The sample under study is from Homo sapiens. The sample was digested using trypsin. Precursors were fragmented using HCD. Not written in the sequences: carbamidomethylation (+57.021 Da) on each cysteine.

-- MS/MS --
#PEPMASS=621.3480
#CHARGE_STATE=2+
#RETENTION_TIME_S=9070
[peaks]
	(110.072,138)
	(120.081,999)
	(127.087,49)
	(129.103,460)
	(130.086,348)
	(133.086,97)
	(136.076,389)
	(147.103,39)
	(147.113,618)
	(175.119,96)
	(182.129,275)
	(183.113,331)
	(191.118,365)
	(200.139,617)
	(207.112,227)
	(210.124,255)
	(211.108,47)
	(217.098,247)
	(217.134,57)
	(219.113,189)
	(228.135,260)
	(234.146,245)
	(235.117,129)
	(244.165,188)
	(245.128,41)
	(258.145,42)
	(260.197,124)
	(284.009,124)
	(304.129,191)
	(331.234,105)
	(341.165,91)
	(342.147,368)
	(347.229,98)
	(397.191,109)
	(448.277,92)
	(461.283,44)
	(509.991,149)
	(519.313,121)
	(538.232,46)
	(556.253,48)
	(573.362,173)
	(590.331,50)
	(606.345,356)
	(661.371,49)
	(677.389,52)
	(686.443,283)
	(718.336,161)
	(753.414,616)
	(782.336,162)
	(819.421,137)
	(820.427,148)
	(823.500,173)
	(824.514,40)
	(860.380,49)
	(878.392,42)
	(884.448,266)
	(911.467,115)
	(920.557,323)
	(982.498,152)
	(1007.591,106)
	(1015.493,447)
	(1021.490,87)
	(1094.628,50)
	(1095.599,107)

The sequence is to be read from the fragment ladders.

The precursor has m/z 621.3480 and charge 2+, which gives a neutral mass of 1240.681 Da.

y ladder, starting at 19.018 for water plus a proton, read from the C-terminus:
y1 147.113: +128.095 = K
y2 260.197: +113.084 = L/I
y3 331.234: +71.037 = A
y5 573.362: +242.128 = a gap (could be E + L/I, or K + N, in either order)
y6 686.443: +113.081 = L/I
y7 823.500: +137.057 = H
y8 920.557: +97.057 = P
y9 1007.591: +87.034 = S
y10 1094.628: +87.037 = S
Final y -> MH+: 147.06 = F

The b ladder begins at 1.007 (a proton) and is read from the N-terminus:
b? 556.253: +555.246 = an unread stretch
b? 911.467: +355.214 = an unread stretch
b? 982.498: +71.031 = A
b? 1095.599: +113.101 = L/I
The whole peptide (MH+ - H2O) lies 128.08 above the last b ion, matching K

These singly charged ions give only part of the sequence: FSSPHL<242.128>ALK. Read L as L or I.

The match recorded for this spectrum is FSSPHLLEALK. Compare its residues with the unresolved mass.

242.128 = LE (calculated 242.127)
Peptide mass: 1240.682 Da (calculated).

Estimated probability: 0.99
Explained peaks: 120.081 [F immonium], 147.113 [y1+], 129.103 [y1-H2O+], 130.086 [y1-NH3+], 920.557 [y8+], 686.443 [y6+], 217.098 [b2-H2O+], 207.112 [a2+], 304.129 [b3-H2O+], 823.500 [y7+], 573.362 [y5+], 982.498 [b9+], 110.072 [H immonium], 260.197 [y2+], 911.467 [b8+], 1095.599 [b10+], 1007.591 [y9+], 331.234 [y3+], 1094.628 [y10+], 590.331 [int PHLLE], 661.371 [int PHLLEA], 556.253 [b5+]
Apparently also in the isolation window: QVMMFSATLSK, 2+, precursor 621.81. Ions: 228.135 [b2+], 234.146 [y2+], 347.229 [y3+], 448.277 [y4+], 519.313 [y5+], 606.345 [y6+], 753.414 [y7+], 1015.493 [y9+]